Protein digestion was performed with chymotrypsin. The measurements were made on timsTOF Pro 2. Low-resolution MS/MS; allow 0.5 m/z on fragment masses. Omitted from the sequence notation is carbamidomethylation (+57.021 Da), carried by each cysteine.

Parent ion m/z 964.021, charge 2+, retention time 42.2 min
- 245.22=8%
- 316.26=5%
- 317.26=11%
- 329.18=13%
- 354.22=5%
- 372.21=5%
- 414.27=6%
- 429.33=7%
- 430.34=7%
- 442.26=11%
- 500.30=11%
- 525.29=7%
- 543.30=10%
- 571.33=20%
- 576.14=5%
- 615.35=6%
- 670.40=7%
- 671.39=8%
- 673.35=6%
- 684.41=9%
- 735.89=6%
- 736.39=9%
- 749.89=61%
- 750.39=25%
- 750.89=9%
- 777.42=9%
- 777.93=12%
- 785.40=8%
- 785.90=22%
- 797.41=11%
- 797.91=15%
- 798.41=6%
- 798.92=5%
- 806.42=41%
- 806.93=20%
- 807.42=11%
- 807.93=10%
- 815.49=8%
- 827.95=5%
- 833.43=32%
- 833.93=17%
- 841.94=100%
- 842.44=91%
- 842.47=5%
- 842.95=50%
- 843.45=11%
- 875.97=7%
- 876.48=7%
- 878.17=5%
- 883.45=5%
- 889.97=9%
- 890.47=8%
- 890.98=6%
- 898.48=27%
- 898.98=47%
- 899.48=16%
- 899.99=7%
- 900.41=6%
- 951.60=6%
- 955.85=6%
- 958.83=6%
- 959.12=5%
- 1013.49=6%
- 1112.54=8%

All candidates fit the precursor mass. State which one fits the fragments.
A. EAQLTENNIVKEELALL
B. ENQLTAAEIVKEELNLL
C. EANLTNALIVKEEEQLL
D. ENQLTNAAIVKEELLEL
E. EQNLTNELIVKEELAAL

(A)
Matched b and y ion counts: 17 for A, 8 for B, 7 for C, 10 for D and 4 for E.

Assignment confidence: 0.99
Fragment ions:
* 841.94 = b15^2
* 749.89 = b13^2
* 806.42 = b14^2
* 898.48 = b16^2
* 571.33 = y10^2
* 329.18 = b3
* 442.26 = b4
* 797.41 = y7-H2O or b14-H2O^2
* 543.30 = b5
* 815.49 = y7
* 1112.54 = b10
* 245.22 = y2
* 429.33 = y4
* 525.29 = b5-H2O
* 1013.49 = b9
* 414.27 = a4
* 316.26 = y3
* 883.45 = b8-NH3